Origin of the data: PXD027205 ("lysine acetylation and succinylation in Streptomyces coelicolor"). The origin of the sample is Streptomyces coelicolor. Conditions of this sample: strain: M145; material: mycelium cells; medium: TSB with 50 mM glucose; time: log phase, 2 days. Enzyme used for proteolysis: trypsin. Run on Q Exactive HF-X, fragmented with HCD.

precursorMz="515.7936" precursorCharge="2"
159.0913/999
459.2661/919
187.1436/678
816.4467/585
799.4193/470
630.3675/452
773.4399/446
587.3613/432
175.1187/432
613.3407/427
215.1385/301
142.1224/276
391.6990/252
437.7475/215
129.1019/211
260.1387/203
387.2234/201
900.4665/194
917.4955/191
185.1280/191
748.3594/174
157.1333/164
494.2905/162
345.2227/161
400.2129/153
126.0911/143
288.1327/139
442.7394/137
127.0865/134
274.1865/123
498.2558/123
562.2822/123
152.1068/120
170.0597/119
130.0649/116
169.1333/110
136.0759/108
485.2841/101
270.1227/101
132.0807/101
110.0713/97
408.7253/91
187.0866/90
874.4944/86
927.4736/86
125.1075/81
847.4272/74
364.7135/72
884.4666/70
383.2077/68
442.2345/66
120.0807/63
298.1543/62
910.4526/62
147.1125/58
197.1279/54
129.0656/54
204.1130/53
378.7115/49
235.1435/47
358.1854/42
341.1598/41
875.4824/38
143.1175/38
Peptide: LTWK(+43.01)NAVR
Assignment confidence: 90%
Chemical formula: C46H75N15O12
Calculated monoisotopic mass: 1029.5720 Da
Share of listed intensity explained: 56%
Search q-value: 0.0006
Precursor neutral mass: 1029.573 Da
Residues whose order the peaks leave open: none
Fragment assignments:
159.0913/999 [Imm-W]
459.2661/919 [y4]
187.1436/678 [a2]
816.4467/585 [y6]
799.4193/470 [y6-NH3]
630.3675/452 [y5]
773.4399/446 [n/a]
587.3613/432 [n/a]
175.1187/432 [y1]
613.3407/427 [y5-NH3]
215.1385/301 [b2]
142.1224/276 [n/a]
391.6990/252 [n/a]
437.7475/215 [n/a]
129.1019/211 [n/a]
260.1387/203 [int TW-CO]
387.2234/201 [n/a]
900.4665/194 [y7-NH3]
917.4955/191 [y7]
185.1280/191 [n/a]
748.3594/174 [n/a]
157.1333/164 [n/a]
494.2905/162 [n/a]
345.2227/161 [y3]
400.2129/153 [y6-NH3++]
126.0911/143 [n/a]
288.1327/139 [int TW]
442.7394/137 [n/a]
127.0865/134 [n/a]
274.1865/123 [y2]
498.2558/123 [n/a]
562.2822/123 [n/a]
152.1068/120 [n/a]
170.0597/119 [n/a]
130.0649/116 [n/a]
169.1333/110 [n/a]
136.0759/108 [n/a]
485.2841/101 [n/a]
270.1227/101 [int TW-H2O]
132.0807/101 [n/a]
110.0713/97 [n/a]
408.7253/91 [y6++]
187.0866/90 [n/a]
874.4944/86 [n/a]
927.4736/86 [n/a]
125.1075/81 [n/a]
847.4272/74 [n/a]
364.7135/72 [n/a]
884.4666/70 [n/a]
383.2077/68 [b3-H2O]
442.2345/66 [y4-NH3]
120.0807/63 [n/a]
298.1543/62 [n/a]
910.4526/62 [n/a]
147.1125/58 [n/a]
197.1279/54 [b2-H2O]
129.0656/54 [n/a]
204.1130/53 [n/a]
378.7115/49 [n/a]
235.1435/47 [n/a]
358.1854/42 [int WK(+43.01)]
341.1598/41 [n/a]
875.4824/38 [n/a]
143.1175/38 [n/a]